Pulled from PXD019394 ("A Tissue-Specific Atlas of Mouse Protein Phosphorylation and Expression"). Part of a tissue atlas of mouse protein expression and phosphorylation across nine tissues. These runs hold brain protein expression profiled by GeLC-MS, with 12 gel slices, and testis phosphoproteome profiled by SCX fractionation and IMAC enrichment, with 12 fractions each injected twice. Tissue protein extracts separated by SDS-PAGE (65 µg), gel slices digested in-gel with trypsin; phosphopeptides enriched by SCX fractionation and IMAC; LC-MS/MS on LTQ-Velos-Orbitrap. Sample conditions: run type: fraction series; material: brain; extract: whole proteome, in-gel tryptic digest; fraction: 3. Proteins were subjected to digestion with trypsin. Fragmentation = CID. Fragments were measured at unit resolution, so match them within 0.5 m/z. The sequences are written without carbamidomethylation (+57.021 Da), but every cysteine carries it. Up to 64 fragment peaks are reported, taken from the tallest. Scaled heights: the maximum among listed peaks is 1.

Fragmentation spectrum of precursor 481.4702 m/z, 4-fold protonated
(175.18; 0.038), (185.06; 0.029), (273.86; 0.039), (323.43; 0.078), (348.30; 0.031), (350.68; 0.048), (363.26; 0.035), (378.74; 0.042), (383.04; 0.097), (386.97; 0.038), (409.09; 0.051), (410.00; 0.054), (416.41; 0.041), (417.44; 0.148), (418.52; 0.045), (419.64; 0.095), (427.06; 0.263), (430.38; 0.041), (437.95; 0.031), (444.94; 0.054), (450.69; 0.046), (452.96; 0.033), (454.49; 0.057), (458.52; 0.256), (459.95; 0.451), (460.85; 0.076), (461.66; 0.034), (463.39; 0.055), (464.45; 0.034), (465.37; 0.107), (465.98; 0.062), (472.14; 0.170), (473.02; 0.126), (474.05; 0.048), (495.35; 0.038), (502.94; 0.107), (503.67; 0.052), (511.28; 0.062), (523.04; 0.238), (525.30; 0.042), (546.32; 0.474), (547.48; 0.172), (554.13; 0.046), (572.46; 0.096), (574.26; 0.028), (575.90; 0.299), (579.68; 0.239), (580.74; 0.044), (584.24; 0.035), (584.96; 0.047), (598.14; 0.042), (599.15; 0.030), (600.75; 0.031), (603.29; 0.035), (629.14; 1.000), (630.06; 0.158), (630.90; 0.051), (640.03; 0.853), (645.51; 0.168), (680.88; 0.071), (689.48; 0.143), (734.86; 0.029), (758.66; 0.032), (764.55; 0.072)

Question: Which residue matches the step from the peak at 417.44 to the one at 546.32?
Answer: The spacing comes out at 128.88. That corresponds to glutamate (E), residue mass 129.04.

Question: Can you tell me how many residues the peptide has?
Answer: 15 residues.

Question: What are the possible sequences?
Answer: DHFM(ox)DGFFHQVEEIR
Conf.: high

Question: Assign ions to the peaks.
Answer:
ion	m/z
y1	175.18
y3	417.44
y3 isotope	418.52
b10+++	427.06
y11+++	459.95
y4	546.32
b9++	575.90
b10++	640.03
y5	645.51

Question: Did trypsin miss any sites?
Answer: There are none.

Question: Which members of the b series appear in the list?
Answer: b9 and b10.